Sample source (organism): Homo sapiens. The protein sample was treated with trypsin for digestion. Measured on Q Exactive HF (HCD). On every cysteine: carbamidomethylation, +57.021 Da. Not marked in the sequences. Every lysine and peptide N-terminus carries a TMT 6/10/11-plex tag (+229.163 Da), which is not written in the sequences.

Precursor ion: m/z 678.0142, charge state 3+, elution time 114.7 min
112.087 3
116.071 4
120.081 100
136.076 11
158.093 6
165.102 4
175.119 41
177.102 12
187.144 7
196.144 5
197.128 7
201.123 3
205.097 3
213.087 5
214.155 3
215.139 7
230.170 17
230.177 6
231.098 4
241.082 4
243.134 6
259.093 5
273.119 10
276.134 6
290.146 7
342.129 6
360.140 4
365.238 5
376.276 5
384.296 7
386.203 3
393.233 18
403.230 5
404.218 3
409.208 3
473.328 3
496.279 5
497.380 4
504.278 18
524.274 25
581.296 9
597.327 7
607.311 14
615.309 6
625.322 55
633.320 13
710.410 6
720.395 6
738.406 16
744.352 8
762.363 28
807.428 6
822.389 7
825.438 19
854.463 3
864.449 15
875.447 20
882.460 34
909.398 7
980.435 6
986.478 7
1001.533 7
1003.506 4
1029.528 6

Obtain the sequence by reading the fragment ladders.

Precursor record: m/z 678.0142 | charge 3+ | neutral mass 2031.021 Da.

Take water plus a proton (19.018) as the start and read the y series from the C-terminus:
y1 175.119: +156.101 = R
y2 290.146: +115.027 = D
y3 403.230: +113.084 = L/I
y4 504.278: +101.048 = T
y5 633.320: +129.042 = E
y6 762.363: +129.043 = E
y7 875.447: +113.084 = L/I
y8 1003.506: +128.059 = Q
Beyond the last y ion, up to the whole peptide (MH+): 1028.52 = residues left unassigned

Reading the b ions from the N-terminus, with a proton (1.007) as the start:
b1 393.233: +392.226 = Y with the terminal +229.16
b2 524.274: +131.041 = M
b3 625.322: +101.048 = T
b4 738.406: +113.084 = L/I
b5 825.438: +87.032 = S
b6 882.460: +57.022 = G
b7 1029.528: +147.068 = F

Peptide match YMTISGFQIEETIDR; calc. mass 2031.019 Da. These steps cannot tell L from I.

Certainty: 99%
What each peak is: y(1) (175.12); y(2) (290.15); y(3) (403.23); y(4) (504.28); y(5) (633.32); y(6) (762.36); y(7) (875.45); y(8) (1003.51); b(1) (393.23); b(2) (524.27); b(3) (625.32); b(4) (738.41); b(5) (825.44); b(6) (882.46); b(7) (1029.53); y(1)-NH3 (158.09); y(2)-NH3 (273.12); y(3)-NH3 (386.20); y(5)-H2O (615.31); y(6)-H2O (744.35); y(8)-NH3 (986.48); b(3)-H2O (607.31); b(4)-H2O (720.40); b(5)-H2O (807.43); b(6)-H2O (864.45); a(1) (365.24); a(2) (496.28); a(3) (597.33); a(4) (710.41); a(6) (854.46); a(7) (1001.53); int. GF-CO (177.10); int. TI-CO (187.14); int. TI-H2O (197.13); int. IS (201.12); int. GF (205.10); int. ET-H2O (213.09); int. TI (215.14); int. ET (231.10); int. EE-H2O (241.08); int. IE (243.13); int. EE (259.09); int. FQ (276.13); int. EET-H2O (342.13); int. EET (360.14); immonium R-NH3 (112.09); immonium F (120.08); immonium Y (136.08); cleaved tag (230.17)